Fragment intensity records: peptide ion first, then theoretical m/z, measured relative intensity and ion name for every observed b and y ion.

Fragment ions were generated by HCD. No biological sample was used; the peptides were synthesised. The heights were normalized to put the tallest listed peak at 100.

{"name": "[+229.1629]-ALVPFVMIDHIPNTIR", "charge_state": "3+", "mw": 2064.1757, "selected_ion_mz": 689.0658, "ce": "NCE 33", "mz": [175.119, 301.207, 414.291, 425.748, 513.360, 600.346, 676.884, 713.430, 733.426, 757.481, 850.489, 856.549, 965.516, 987.590, 1078.600, 1100.674, 1215.701, 1552.830], "y": [5, 3, 18, 4, 72, 100, 18, 19, 5, 52, 32, 35, 29, 17, 17, 9, 21, 3], "assignment": ["y1", "b1", "b2", "y7++", "b3", "y5", "b10++", "y6", "b11++", "b5", "y7", "b6", "y8", "b7", "y9", "b8", "b9", "y13"]}

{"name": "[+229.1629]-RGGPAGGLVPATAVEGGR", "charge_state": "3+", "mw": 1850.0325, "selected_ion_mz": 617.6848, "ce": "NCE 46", "mz": [175.119, 193.639, 232.140, 250.661, 289.162, 299.187, 334.706, 363.216, 386.271, 391.727, 418.204, 443.293, 448.269, 497.803, 500.314, 517.273, 581.848, 588.310, 597.367, 632.372, 668.404, 689.358, 725.426, 760.395, 782.447, 857.448, 895.531, 956.516, 994.600], "y": [24, 1, 4, 4, 55, 5, 8, 23, 14, 100, 21, 2, 36, 13, 3, 19, 2, 24, 2, 1, 3, 37, 11, 36, 73, 75, 24, 4, 4], "assignment": ["y1", "b1++", "y2", "b3++", "y3", "b4++", "b5++", "b6++", "b1", "b7++", "y4", "b2", "b8++", "b9++", "b3", "y5", "b11++", "y6", "b4", "b12++", "b5", "y7", "b6", "y8", "b7", "y9", "b8", "y10", "b9"]}

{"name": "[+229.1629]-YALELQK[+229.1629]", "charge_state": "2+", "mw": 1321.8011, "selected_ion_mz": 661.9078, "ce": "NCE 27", "mz": [376.276, 393.234, 464.271, 504.334, 577.355, 617.418, 706.397, 746.461, 819.481, 859.545, 930.582, 947.540], "y": [70, 98, 77, 58, 64, 88, 100, 56, 45, 55, 82, 32], "assignment": ["y1", "b1", "b2", "y2", "b3", "y3", "b4", "y4", "b5", "y5", "y6", "b6"]}

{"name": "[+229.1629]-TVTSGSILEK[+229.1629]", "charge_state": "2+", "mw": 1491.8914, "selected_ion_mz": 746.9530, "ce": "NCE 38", "mz": [331.218, 376.276, 430.286, 505.318, 531.334, 618.402, 675.387, 731.486, 762.419, 818.518, 875.504, 962.572, 988.588, 1063.620, 1117.630, 1162.688], "y": [90, 100, 51, 49, 30, 58, 19, 16, 51, 11, 54, 33, 29, 41, 25, 21], "assignment": ["b1", "y1", "b2", "y2", "b3", "y3", "b5", "y4", "b6", "y5", "b7", "y7", "b8", "y8", "b9", "y9"]}

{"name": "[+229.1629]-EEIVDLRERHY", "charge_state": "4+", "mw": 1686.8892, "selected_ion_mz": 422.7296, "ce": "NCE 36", "mz": [182.081, 291.828, 319.140, 359.213, 437.238, 475.241, 488.255, 494.752, 544.286, 600.828, 601.339, 604.284, 815.435], "y": [5, 1, 9, 54, 56, 4, 100, 19, 20, 3, 18, 5, 2], "assignment": ["y1", "y6+++", "y2", "b1", "y6++", "y3", "b2", "y7++", "y8++", "y9++", "b3", "y4", "b5"]}

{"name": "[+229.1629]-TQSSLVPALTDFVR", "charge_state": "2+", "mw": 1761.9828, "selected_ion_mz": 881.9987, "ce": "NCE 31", "mz": [175.119, 331.218, 421.256, 459.276, 546.308, 633.341, 746.425, 845.493, 918.504, 1017.573, 1217.689, 1304.721, 1342.742, 1432.779], "y": [18, 18, 45, 18, 9, 18, 36, 100, 64, 18, 9, 18, 18, 18], "assignment": ["y1", "b1", "y3", "b2", "b3", "b4", "b5", "b6", "y8", "y9", "y11", "y12", "b11", "y13"]}

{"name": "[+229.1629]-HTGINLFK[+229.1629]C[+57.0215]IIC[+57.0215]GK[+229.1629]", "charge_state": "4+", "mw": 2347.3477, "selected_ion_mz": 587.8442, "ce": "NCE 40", "mz": [184.118, 234.642, 263.153, 297.168, 319.695, 353.710, 367.229, 376.276, 376.716, 457.283, 468.277, 525.298, 593.328, 638.382, 668.896, 685.421, 706.412, 742.430, 752.425, 765.437, 798.972, 819.496, 821.979, 855.994, 865.509, 979.527, 1012.578], "y": [1, 5, 21, 7, 11, 3, 26, 24, 97, 8, 10, 59, 100, 31, 18, 23, 47, 17, 39, 20, 5, 5, 5, 4, 12, 6, 3], "assignment": ["b1++", "b2++", "b3++", "y3++", "b4++", "y4++", "b1", "y1", "b5++", "b8+++", "b2", "b3", "y3", "b4", "y7++", "b8++", "y4", "y8++", "b5", "b9++", "y9++", "y5", "b10++", "y10++", "b6", "y6", "b7"]}

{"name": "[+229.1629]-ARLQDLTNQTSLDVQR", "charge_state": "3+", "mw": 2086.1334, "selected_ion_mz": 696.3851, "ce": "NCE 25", "mz": [175.119, 229.158, 303.178, 349.729, 402.246, 407.243, 463.785, 514.309, 517.273, 530.773, 571.330, 581.297, 630.357, 635.359, 685.883, 717.389, 729.399, 785.941, 813.478, 818.437, 843.455, 892.989, 926.562, 946.495, 957.018, 1027.610, 1141.653, 1161.586, 1274.670], "y": [13, 1, 2, 3, 51, 58, 8, 9, 7, 3, 11, 2, 6, 29, 20, 17, 9, 5, 3, 22, 100, 11, 2, 7, 14, 3, 3, 5, 18], "assignment": ["y1", "b2++", "y2", "b4++", "y3", "b5++", "b6++", "b7++", "y4", "y9++", "b8++", "y10++", "y5", "b9++", "b10++", "y6", "b11++", "b12++", "b5", "y7", "b13++", "b14++", "b6", "y8", "b15++", "b7", "b8", "y10", "y11"]}

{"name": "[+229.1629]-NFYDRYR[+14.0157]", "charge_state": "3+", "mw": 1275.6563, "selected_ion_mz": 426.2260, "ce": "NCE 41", "mz": [189.135, 254.653, 312.167, 344.213, 352.198, 393.698, 467.233, 491.282, 508.299, 654.345, 769.372, 786.389], "y": [46, 36, 4, 100, 28, 6, 6, 52, 2, 3, 19, 4], "assignment": ["y1", "y3++", "y4++", "b1", "y2", "y5++", "y6++", "b2", "y3", "b3", "b4", "y5"]}

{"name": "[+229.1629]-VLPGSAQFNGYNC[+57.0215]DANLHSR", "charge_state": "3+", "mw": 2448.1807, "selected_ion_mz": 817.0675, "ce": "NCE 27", "mz": [175.119, 262.151, 329.239, 349.191, 399.210, 442.323, 486.719, 512.294, 543.741, 596.397, 625.273, 626.337, 653.783, 683.429, 697.374, 710.805, 754.466, 812.401, 882.525, 883.887, 972.432, 1004.440, 1029.593, 1086.474, 1094.526, 1143.636, 1200.657, 1249.538, 1306.559, 1363.721, 1420.602, 1567.671], "y": [13, 51, 23, 9, 60, 100, 12, 21, 19, 21, 10, 22, 22, 49, 32, 12, 64, 56, 95, 5, 36, 8, 17, 55, 7, 14, 9, 13, 25, 6, 16, 5], "assignment": ["y1", "y2", "b1", "y6++", "y3", "b2", "y8++", "y4", "y9++", "b4", "y10++", "y5", "y11++", "b5", "y6", "y12++", "b6", "y7", "b7", "y15++", "y8", "y18++", "b8", "y9", "b18++", "b9", "b10", "y10", "y11", "b11", "y12", "y13"]}